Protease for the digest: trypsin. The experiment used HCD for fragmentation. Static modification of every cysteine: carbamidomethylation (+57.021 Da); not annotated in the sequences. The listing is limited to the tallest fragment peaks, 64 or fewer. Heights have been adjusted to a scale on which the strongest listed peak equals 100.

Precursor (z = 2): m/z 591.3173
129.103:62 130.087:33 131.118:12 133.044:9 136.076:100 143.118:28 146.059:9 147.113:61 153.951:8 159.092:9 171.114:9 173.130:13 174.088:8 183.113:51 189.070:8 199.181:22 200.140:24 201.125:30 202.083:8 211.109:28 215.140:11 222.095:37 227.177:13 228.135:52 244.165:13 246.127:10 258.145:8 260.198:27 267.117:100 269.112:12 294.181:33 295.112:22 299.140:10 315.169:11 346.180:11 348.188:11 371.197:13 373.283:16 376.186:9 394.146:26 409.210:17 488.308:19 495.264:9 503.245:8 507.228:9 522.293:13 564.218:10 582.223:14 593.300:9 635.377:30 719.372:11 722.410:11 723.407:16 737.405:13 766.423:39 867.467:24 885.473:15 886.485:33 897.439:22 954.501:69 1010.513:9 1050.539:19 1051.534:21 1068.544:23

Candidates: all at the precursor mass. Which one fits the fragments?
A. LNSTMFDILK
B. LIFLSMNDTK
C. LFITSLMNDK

Final answer: A, LNSTMFDILK.

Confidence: 0.99
Labelled peaks:
mz,ion
129.10,y1-18
130.09,y1-17
147.11,y1
200.14,a2
211.11,b2-17
228.14,b2
260.20,y2
315.17,b3
373.28,y3
376.19,internal FDI
394.15,internal MFD
488.31,y4
507.23,internal MFDI
635.38,y5
766.42,y6
867.47,y7
954.50,y8
1050.54,y9-18
1051.53,y9-18+i
1068.54,y9
Looks chimeric with: MYYSILDFK, 2+, precursor 590.29. Ions: y2 294.18, b2 295.11, y3 409.21, y4 522.29, y6 722.41, y7 885.47